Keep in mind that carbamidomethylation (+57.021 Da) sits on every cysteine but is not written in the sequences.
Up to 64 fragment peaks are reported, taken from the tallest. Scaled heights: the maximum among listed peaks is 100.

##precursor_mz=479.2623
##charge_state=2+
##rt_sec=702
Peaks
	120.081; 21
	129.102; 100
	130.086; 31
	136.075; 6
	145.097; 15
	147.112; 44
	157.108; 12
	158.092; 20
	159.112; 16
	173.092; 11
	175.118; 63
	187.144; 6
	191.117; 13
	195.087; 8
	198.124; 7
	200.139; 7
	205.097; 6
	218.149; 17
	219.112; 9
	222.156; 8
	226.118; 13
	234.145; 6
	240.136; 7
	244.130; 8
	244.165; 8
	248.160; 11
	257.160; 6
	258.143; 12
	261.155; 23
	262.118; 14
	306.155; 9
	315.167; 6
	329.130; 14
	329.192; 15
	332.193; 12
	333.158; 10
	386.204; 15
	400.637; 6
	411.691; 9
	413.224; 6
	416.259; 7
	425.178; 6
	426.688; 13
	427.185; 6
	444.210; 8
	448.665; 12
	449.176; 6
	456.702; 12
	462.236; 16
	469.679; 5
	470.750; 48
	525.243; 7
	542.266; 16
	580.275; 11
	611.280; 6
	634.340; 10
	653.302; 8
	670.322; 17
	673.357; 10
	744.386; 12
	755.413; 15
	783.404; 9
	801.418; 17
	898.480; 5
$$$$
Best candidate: RQQEQLR
Posterior probability: 85%
Lower-ranked matches: none of these, 15%
Calculated mass: 956.5152 Da; Precursor error: -5.4 ppm; Observed mass: 956.510 Da
Peak annotations:
- y1, 175.118
- y3, 416.259
- y5, 673.357
- y6, 801.418
- b3, 413.224
- b4, 542.266
- b5, 670.322
- b6, 783.404
- y1-18, 157.108
- y1-17, 158.092
- b4-17, 525.243
- b5-17, 653.302
- a6, 755.413
- precursor-17^2, 470.750

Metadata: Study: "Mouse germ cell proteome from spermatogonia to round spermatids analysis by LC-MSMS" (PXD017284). Source species: Mus musculus. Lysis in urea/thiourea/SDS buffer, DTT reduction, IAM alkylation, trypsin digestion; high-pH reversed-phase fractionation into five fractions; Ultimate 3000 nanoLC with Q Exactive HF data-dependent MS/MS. Sample conditions: material: male germ cells; fraction: fraction 1. Proteolysis: trypsin. Peptides were fragmented with HCD and the spectra were recorded on Q Exactive HF.